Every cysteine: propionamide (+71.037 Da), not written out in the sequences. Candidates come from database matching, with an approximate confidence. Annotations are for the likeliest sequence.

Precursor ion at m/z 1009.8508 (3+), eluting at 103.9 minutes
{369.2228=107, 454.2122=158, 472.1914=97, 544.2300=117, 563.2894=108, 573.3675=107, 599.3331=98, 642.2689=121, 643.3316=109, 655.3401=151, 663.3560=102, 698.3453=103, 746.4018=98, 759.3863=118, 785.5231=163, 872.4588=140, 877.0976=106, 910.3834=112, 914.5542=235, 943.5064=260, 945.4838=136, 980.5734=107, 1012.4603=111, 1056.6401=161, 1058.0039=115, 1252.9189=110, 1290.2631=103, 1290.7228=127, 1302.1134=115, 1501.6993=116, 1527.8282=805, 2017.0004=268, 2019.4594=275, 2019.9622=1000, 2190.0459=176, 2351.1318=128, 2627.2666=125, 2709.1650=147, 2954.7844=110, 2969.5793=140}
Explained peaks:
573.3675 y5
785.5231 y7 +IV
914.5542 y8 +E
1056.6401 y10 +AA
1527.8282 y14
Candidates, best first:
1) SVAFPCISTGVFGYPCEAAAEIVLATLR: 60%
2) another sequence or form: 40%
Measured neutral mass: 3026.531 Da

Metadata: Organism of origin: Homo sapiens. Cortex homogenised, sarkosyl-insoluble fraction isolated by ultracentrifugation, FASP trypsin digestion with acrylamide alkylation, C18 desalting; nanoElute C18 90 min gradient on timsTOF Pro in DDA-PASEF mode. The sample: material: cerebral cortex; clinical group: chronic traumatic encephalopathy; extract: sarkosyl-insoluble fraction. Proteins were subjected to digestion with trypsin. MS instrument: timsTOF Pro.